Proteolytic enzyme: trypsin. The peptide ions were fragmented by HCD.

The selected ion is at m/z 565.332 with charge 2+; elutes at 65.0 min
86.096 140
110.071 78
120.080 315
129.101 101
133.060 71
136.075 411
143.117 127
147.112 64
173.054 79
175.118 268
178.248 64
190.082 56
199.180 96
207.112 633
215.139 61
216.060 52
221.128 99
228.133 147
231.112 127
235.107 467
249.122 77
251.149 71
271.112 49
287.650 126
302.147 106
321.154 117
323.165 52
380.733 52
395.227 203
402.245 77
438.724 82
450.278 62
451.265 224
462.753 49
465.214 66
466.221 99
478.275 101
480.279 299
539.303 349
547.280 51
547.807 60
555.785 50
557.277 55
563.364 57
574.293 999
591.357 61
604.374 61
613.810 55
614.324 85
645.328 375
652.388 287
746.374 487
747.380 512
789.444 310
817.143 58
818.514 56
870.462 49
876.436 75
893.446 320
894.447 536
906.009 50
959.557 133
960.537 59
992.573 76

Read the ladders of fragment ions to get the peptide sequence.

Neutral mass 1128.649 Da (precursor m/z 565.332, 2+).

y series | from C-terminus | start H2O + H+ (19.018):
y1 175.118: +156.100 = R
y3 402.245: +227.127 = possibly A + R, or L/I + N, or Q + V
y4 539.303: +137.058 = H
y5 652.388: +113.085 = L/I
y6 789.444: +137.056 = H
y8 959.557: +170.113 = possibly A + V, or G + L/I
Going from the last y ion to the whole peptide (MH+): 170.10 = possibly A + V, or G + L/I

The b series is read from the N-terminus and starts from a proton (1.007):
b ion 228.133: +227.126 = possibly A + R, or L/I + N, or Q + V
b ion 478.275: +250.142 = possibly H + L/I
b ion 591.357: +113.082 = L/I

Between the cleavages of b 228.133 and y 959.557, by the precursor mass: 57.03 = G
Between the cleavages of b 228.133 and y 789.444, by the precursor mass: 113.09 = L/I

So far the sequence reads (170.10 Da)GLHLH(227.127 Da)R, with masses in place of the unread parts. I and L are not distinguished.

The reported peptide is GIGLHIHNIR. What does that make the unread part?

Gap 170.10 -> GI (170.106)
Gap 227.127 -> NI (227.127)
Total: 1128.652 Da calculated, 1128.649 Da from the precursor.

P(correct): 0.99
Fragment assignments:
y4 539.303
y6 789.444
y8 2+ 480.279
y5 652.388
y1 175.118
y6 2+ 395.227
b3 228.133
immonium L/I 86.096
y8 959.557
a2 143.117
b5 478.275
immonium H 110.071
y3 402.245
a5 450.278
b6 591.357
a6 563.364